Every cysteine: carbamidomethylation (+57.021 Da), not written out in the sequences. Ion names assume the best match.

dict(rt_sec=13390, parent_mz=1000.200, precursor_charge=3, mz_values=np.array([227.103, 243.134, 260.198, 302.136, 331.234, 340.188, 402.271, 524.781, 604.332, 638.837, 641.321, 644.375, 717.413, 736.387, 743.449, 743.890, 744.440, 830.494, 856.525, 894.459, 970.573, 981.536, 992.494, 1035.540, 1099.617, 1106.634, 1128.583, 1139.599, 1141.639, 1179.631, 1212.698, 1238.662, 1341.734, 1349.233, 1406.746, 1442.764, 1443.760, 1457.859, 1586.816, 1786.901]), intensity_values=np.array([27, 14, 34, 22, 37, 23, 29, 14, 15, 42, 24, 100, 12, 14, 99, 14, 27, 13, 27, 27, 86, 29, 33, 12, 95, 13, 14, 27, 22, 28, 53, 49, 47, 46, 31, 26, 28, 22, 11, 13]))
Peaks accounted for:
260.198: y2 +LK
331.234: y3 +A
402.271: y4 +A
644.375: y6 +NQ
743.449: y7 +V
856.525: y8 +L
970.573: y9 +N
1099.617: y10 +E
1212.698: y11 +L
1341.734: y12 +E
1179.631: y23^2
1349.233: y26^2 +PEI
1406.746: y27^2 +D
302.136: b3 +SVD
641.321: b6 +PEI
981.536: b9 +IAR
1139.599: b11 +GT
1238.662: b12 +V
1442.764: b14 +GF
1586.816: b16 +SG
1786.901: b18 +AE
1128.583: b22^2
736.387: b7-H2O
227.103: int PE
243.134: int EI
340.188: int PEI
1443.760: b14 M+1
Assignment: SVDPEIIARGTVGFSGAELENLVNQAALK
Assignment confidence: secure
Formula: C131H216N36O44; Intensity explained: 80%; Backbone bonds with an ion: 18 of 28; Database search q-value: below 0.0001; Source protein: ATP-dependent zinc metalloprotease YME1L1 (Yme1l1, O88967); Protein positions: 470-498; Residues whose order the peaks leave open: S1-V2, P4-I6, I7-R9, G10-T11, G13-F14, S15-G16, N24-Q25, L28-K29

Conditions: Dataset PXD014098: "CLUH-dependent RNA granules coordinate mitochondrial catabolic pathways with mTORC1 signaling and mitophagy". Species: Mus musculus. The sample: material: primary hepatocytes; genotype: liver-specific Cluh knockout. Protein digestion was performed with trypsin. The instrument was Q Exactive, and the fragmentation method was HCD.